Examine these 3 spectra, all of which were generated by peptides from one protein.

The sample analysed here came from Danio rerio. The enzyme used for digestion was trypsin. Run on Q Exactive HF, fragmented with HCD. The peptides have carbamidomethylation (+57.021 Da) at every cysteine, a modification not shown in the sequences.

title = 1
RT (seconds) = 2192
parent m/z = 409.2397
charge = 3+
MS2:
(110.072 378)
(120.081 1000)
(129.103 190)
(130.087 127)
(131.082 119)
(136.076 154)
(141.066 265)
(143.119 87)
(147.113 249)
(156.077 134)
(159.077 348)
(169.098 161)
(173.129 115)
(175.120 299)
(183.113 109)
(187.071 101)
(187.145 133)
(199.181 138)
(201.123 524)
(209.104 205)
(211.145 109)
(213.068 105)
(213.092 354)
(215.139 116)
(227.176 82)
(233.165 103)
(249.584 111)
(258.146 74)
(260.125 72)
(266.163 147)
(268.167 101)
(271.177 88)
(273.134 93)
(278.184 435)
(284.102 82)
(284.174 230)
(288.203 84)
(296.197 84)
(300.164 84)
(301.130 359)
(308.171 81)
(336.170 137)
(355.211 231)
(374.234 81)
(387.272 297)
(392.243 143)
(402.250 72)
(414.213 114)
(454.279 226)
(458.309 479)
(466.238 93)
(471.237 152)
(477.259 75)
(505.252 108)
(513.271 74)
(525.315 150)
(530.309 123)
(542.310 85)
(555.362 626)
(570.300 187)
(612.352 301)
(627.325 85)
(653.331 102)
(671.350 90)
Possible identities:
1. YHLGVTPAVIR, probability 99%
Fragment ions: 175.120 = y1; 288.203 = y2; 387.272 = y3; 458.309 = y4; 555.362 = y5; 278.184 = y5²⁺; 301.130 = b2; 414.213 = b3; 471.237 = b4; 570.300 = b5; 671.350 = b6; 271.177 = y2-NH3; 273.134 = a2; 542.310 = a5; 258.146 = int GVT; 268.167 = int PAV; 308.171 = int HLG; 110.072 = immonium H; 136.076 = immonium Y

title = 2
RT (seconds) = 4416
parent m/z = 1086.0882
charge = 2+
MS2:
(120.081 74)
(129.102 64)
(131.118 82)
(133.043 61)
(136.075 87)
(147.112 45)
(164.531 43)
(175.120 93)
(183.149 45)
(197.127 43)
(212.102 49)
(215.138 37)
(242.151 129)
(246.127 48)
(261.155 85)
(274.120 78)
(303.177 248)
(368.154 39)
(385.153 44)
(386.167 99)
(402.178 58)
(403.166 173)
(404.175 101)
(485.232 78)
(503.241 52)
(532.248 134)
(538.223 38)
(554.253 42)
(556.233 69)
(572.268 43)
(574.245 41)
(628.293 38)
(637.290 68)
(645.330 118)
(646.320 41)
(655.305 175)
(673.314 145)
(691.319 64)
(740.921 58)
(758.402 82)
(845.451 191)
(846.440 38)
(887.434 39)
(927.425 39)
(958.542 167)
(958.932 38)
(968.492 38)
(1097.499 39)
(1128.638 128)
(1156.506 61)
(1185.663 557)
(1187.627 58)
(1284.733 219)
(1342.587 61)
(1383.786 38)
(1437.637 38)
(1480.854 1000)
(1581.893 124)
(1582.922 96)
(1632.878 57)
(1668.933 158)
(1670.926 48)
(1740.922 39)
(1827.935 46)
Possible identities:
1. VSGTSASTPVVGGILSLINDQR, probability 99%
Fragment ions: 175.120 = y1; 303.177 = y2; 532.248 = y4; 645.330 = y5; 758.402 = y6; 845.451 = y7; 958.542 = y8; 1128.638 = y10; 1185.663 = y11; 1284.733 = y12; 1383.786 = y13; 1480.854 = y14; 740.921 = y14²⁺; 1581.893 = y15; 1668.933 = y16; 503.241 = b6; 691.319 = b8; 887.434 = b10; 628.293 = y5-NH3; 485.232 = b6-H2O; 572.268 = b7-H2O; 673.314 = b8-H2O; 968.492 = b11-H2O; 197.127 = int PV

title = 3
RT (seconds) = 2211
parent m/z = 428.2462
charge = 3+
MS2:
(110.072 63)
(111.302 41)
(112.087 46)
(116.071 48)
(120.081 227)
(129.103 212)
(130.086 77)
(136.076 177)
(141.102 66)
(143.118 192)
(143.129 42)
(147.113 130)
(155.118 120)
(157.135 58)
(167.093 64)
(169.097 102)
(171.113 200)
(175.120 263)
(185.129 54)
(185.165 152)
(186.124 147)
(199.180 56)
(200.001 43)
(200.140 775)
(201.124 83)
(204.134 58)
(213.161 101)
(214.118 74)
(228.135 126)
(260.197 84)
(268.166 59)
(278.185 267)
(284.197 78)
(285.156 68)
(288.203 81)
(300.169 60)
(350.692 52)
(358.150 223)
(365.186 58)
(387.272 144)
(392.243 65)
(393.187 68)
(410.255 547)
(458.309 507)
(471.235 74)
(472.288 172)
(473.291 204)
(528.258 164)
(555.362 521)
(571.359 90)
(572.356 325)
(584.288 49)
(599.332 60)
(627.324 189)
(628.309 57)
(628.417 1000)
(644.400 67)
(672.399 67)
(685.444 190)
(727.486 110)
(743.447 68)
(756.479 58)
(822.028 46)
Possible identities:
1. GYHLGVTPAVIR, probability 99%
Fragment ions: 175.120 = y1; 288.203 = y2; 387.272 = y3; 458.309 = y4; 555.362 = y5; 278.185 = y5²⁺; 358.150 = b3; 471.235 = b4; 528.258 = b5; 627.324 = b6; 599.332 = a6; 268.166 = int PAV; 284.197 = int AVI; 110.072 = immonium H; 112.087 = immonium R-NH3; 136.076 = immonium Y

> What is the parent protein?
Tripeptidyl-peptidase 1 (tpp1, F8W2M8).

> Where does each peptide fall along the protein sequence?
GYHLGVTPAVIR (190-201), YHLGVTPAVIR (191-201), VSGTSASTPVVGGILSLINDQR (466-487).

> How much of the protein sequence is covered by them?
6%, that is 34 of 557 residues.